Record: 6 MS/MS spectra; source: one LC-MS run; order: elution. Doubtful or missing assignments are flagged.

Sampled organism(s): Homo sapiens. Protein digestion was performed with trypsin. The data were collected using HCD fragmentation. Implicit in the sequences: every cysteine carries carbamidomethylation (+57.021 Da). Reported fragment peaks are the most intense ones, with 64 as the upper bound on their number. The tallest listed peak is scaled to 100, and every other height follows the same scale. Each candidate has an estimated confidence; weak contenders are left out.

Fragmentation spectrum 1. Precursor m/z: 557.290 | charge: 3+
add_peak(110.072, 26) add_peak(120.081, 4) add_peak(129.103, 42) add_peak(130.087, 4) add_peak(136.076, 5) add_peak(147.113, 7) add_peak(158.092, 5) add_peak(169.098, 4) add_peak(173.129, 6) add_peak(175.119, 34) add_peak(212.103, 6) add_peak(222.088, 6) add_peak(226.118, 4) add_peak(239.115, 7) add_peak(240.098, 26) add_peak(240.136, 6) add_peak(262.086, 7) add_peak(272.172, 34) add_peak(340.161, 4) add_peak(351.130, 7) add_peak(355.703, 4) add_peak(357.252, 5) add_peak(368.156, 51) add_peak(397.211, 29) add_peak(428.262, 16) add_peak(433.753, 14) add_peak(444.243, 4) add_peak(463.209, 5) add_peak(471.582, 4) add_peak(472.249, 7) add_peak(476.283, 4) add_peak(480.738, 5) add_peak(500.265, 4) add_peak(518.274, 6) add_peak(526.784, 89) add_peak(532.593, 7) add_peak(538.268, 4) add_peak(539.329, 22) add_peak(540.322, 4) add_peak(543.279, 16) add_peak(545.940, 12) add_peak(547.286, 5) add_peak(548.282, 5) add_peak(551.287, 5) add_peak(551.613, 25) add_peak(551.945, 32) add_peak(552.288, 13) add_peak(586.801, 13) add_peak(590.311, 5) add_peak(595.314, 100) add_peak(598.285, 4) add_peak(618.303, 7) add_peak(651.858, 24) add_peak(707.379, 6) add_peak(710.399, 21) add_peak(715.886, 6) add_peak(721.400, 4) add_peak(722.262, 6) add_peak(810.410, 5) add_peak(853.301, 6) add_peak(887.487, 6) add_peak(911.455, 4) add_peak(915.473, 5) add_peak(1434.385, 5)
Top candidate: [Gln->pyro-Glu]-QQQLHGERPHLTSR (99%)
Mods: cyclisation to pyroglutamate on the N-terminus
Chemical formula: C70H112N26O22
Backbone bonds with an ion: 8 of 13
From protein: Coiled-coil domain-containing protein 137 (CCDC137, Q6PK04)
Neutral mass: 1668.848 Da
Marked peaks:
595.31 → y10++
526.78 → y9++
368.16 → b3+
175.12 → y1+
551.95 → precursor-NH3+++ isotope
240.10 → b2+
110.07 → immonium H
551.61 → precursor-NH3+++
651.86 → y11++
710.40 → y6+
433.75 → y7++
586.80 → y10-NH3++
351.13 → b3-NH3+
618.30 → b5+
707.38 → y12-NH3++
518.27 → y9-NH3++
715.89 → y12++
222.09 → b2-H2O+
212.10 → a2+
480.74 → b8++
158.09 → y1-NH3+
551.29 → precursor-H2O+++
476.28 → y4+
355.70 → y6++
340.16 → a3+

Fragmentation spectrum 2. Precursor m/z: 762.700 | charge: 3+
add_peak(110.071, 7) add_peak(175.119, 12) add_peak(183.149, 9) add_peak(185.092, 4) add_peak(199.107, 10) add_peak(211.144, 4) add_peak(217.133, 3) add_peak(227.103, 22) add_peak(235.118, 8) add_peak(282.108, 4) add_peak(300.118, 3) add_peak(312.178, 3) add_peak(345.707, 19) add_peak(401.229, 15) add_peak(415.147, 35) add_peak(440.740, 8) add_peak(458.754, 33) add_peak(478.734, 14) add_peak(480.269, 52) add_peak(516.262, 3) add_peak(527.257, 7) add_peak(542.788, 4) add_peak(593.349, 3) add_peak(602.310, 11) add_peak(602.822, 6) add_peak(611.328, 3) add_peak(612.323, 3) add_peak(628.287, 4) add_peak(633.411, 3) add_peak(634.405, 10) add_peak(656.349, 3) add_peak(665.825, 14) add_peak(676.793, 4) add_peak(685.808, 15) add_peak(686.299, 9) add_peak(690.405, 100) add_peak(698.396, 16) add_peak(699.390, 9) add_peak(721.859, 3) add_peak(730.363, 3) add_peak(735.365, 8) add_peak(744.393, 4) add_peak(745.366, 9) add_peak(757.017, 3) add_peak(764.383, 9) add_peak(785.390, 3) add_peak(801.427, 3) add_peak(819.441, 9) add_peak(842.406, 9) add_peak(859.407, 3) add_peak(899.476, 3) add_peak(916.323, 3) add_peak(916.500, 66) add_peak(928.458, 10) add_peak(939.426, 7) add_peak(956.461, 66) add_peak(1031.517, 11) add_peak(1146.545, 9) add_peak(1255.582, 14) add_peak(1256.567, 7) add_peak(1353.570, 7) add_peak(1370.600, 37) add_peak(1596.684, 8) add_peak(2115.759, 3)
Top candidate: PFRPASEGNPSDDPEPLPAHR (99%)
Mods: none
Chemical formula: C99H148N30O33
Backbone bonds with an ion: 16 of 20
From protein: E3 ubiquitin-protein ligase UBR5 (UBR5, O95071)
Neutral mass: 2285.078 Da
Marked peaks:
690.41 → y6+
956.46 → b9+
916.50 → y8+
480.27 → y4+
1370.60 → b13+
415.15 → int(PSDD)
458.75 → y8++
227.10 → int(PE)
345.71 → y6++
401.23 → b3+
685.81 → b13++
478.73 → b9++
665.83 → y12++
1255.58 → b12+
175.12 → y1+
1031.52 → y9+
199.11 → int(PE-CO)
928.46 → a9+
1146.55 → y10+
819.44 → y7+
842.41 → b8+
183.15 → int(PL-CO)
1596.68 → b15+
527.26 → b10++
1353.57 → b13-NH3+
110.07 → immonium H
939.43 → b9-NH3+
211.14 → int(PL)
282.11 → int(PSD-H2O)
628.29 → b12++
185.09 → int(PS)
676.79 → b13-H2O++
757.02 → precursor-NH3+++
899.48 → y8-NH3+
593.35 → y5+
300.12 → int(PSD)
656.35 → b6+
516.26 → y9++
217.13 → a2+
312.18 → y2+
785.39 → b7+
859.41 → y16++
801.43 → y7-H2O+

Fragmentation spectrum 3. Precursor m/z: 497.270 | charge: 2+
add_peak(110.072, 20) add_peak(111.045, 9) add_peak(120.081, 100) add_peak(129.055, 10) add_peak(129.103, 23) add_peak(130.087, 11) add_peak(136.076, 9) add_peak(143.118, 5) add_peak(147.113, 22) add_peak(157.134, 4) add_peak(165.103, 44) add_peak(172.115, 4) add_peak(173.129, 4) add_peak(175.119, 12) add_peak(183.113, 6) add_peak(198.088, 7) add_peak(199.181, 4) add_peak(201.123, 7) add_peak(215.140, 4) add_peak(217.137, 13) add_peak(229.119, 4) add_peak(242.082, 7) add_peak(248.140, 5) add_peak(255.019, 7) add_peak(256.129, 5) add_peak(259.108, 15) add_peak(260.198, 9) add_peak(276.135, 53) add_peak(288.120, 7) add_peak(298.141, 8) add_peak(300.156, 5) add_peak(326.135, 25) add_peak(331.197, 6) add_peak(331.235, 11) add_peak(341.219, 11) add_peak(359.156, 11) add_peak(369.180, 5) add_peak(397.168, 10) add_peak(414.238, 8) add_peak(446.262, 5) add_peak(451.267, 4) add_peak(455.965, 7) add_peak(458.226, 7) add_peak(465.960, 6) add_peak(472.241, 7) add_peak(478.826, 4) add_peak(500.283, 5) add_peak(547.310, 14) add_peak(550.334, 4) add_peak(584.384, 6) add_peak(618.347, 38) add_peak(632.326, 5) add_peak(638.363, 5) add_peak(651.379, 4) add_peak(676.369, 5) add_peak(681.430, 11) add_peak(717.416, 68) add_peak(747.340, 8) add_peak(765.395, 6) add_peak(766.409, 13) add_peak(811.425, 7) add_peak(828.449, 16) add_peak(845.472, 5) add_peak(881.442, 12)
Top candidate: FQVATDALK with an M+1 precursor (90%)
Mods: none
Chemical formula: C45H73N11O14
Backbone bonds with an ion: 8 of 8
From protein: Nuclear mitotic apparatus protein 1 (NUMA1, Q14980)
Neutral mass: 992.525 Da (M+1 peak)
Marked peaks:
120.08 → immonium F
717.42 → y7+
276.14 → b2+
618.35 → y6+
129.10 → y1-H2O+
147.11 → y1+
828.45 → y8-NH3+
259.11 → b2-NH3+
547.31 → y5+
331.24 → y3+
359.16 → int(ATDA)
130.09 → y1-NH3+
260.20 → y2+
414.24 → y8-H2O++
288.12 → int(ATD)
845.47 → y8+
446.26 → y4+
300.16 → int(DAL)
248.14 → a2+

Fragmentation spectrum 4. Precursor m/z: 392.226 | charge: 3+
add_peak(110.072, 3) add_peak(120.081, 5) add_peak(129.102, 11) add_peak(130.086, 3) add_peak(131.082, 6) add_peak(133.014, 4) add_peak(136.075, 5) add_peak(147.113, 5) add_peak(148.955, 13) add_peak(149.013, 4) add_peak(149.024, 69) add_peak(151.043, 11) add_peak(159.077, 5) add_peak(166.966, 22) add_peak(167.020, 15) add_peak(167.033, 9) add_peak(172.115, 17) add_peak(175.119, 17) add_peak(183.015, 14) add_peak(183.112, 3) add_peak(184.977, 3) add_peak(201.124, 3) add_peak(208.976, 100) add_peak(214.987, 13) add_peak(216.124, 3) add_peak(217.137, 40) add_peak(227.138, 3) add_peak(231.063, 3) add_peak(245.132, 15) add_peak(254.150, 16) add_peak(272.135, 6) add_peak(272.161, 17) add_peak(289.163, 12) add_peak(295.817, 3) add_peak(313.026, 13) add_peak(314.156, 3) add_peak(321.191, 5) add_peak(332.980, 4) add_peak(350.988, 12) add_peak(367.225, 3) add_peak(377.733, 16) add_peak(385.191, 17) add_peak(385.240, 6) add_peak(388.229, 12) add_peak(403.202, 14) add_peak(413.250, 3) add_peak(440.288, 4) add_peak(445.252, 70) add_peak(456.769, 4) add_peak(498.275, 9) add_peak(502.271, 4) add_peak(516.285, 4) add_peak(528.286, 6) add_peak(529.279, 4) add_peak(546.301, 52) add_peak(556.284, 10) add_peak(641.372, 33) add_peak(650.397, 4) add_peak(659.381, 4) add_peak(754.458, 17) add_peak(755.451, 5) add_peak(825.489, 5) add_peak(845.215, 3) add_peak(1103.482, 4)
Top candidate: MLSALLTGVNR (99%)
Mods: none
Chemical formula: C50H91N15O15S
Backbone bonds with an ion: 8 of 10
From protein: CCAAT/enhancer-binding protein zeta (CEBPZ, Q03701)
Neutral mass: 1173.656 Da
Marked peaks:
445.25 → y4+
546.30 → y5+
217.14 → a2+
641.37 → y6-H2O+
175.12 → y1+
385.19 → b4-H2O+
272.16 → int(LSA)
754.46 → y7-H2O+
377.73 → y7-H2O++
254.15 → int(LSA-H2O)
245.13 → b2+
403.20 → b4+
388.23 → y3+
289.16 → y2+
498.28 → b5-H2O+
528.29 → y5-H2O+
131.08 → int(SA-CO)
272.14 → y2-NH3+
159.08 → int(SA)
825.49 → y8-H2O+
321.19 → y6-H2O++
456.77 → y9-H2O++
516.29 → b5+
529.28 → y5-NH3+
659.38 → y6+
413.25 → y8-H2O++
183.11 → int(LS-H2O)
314.16 → b3-H2O+
201.12 → int(LS)

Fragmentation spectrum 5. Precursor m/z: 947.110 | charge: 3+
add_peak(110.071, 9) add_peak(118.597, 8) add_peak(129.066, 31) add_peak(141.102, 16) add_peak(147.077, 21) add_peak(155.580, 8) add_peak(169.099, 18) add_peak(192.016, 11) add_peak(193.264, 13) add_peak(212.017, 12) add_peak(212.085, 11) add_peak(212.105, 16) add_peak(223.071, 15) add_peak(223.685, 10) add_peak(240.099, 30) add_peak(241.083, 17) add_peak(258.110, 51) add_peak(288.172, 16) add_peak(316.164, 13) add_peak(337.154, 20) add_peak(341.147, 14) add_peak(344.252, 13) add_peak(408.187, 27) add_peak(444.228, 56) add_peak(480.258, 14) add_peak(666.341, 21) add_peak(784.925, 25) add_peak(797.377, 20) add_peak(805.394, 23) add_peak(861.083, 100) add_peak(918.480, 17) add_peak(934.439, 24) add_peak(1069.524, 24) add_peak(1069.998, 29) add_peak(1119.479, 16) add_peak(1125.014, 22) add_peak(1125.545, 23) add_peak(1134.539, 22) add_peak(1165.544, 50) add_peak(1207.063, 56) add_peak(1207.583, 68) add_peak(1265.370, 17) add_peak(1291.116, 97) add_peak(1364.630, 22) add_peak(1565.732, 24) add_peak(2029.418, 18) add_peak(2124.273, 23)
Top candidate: EQPAFQYSSHVSLQASSGHMWGTFR with an M+1 precursor (90%)
Mods: none
Chemical formula: C126H180N36O38S
Backbone bonds with an ion: 7 of 24
From protein: Polymerase delta-interacting protein 2 (POLDIP2, Q9Y2S7)
Neutral mass: 2838.308 Da (M+1 peak)
Marked peaks:
861.08 → y23+++
1291.12 → y23++
444.23 → int(QPAF)
1207.06 → y21++
258.11 → b2+
240.10 → b2-H2O+
408.19 → b4-H2O+
934.44 → y7+
1125.01 → y20-NH3++
1364.63 → y12+
666.34 → y5+
797.38 → y6+
337.15 → b3-H2O+
241.08 → b2-NH3+
480.26 → y4+
316.16 → int(PAF)
110.07 → immonium H

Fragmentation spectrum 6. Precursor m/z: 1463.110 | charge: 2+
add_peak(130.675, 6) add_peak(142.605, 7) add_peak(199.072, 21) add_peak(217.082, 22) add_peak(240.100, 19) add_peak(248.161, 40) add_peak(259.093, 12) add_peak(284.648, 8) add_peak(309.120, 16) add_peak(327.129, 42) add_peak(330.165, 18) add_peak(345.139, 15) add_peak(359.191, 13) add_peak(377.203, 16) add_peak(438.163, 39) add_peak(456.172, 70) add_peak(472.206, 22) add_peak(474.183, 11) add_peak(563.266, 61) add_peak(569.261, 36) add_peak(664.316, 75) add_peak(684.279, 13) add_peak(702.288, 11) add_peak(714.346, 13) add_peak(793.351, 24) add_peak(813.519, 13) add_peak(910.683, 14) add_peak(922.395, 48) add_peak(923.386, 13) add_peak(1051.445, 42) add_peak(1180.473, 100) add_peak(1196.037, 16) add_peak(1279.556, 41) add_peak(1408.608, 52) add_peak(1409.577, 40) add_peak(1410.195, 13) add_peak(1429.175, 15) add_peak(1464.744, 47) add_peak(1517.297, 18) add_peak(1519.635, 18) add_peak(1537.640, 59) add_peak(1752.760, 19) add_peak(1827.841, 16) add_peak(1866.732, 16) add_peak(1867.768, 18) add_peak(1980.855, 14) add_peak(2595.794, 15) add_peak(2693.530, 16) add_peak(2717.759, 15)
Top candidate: EQSELDQDLDDVEEVEEEETGEETK with an M+1 precursor (75%); or EQSELDQ[Deamidated]DLDDVEEVEEEETGEETK (10%)
The 1 Da shift has two readings: isotope or deamidation.
From protein: Nucleosome assembly protein 1-like 1 (NAP1L1, P55209)
Neutral mass: 2924.205 Da (M+1 peak)
Marked peaks under the best match:
1180.47 → y10+
664.32 → y6+
456.17 → b4-H2O+
563.27 → y5+
1537.64 → y13+
1408.61 → y12+
922.40 → y8+
1051.45 → y9+
327.13 → b3-H2O+
1279.56 → y11+
248.16 → y2+
569.26 → b5-H2O+
793.35 → y7+
217.08 → int(SE)
472.21 → int(LDQD)
199.07 → int(SE-H2O)
240.10 → b2-H2O+
330.17 → int(SEL)
1519.64 → y13-H2O+
1866.73 → y16+
377.20 → y3+
345.14 → b3+
359.19 → y3-H2O+
684.28 → b6-H2O+
259.09 → int(EE)
474.18 → b4+
702.29 → b6+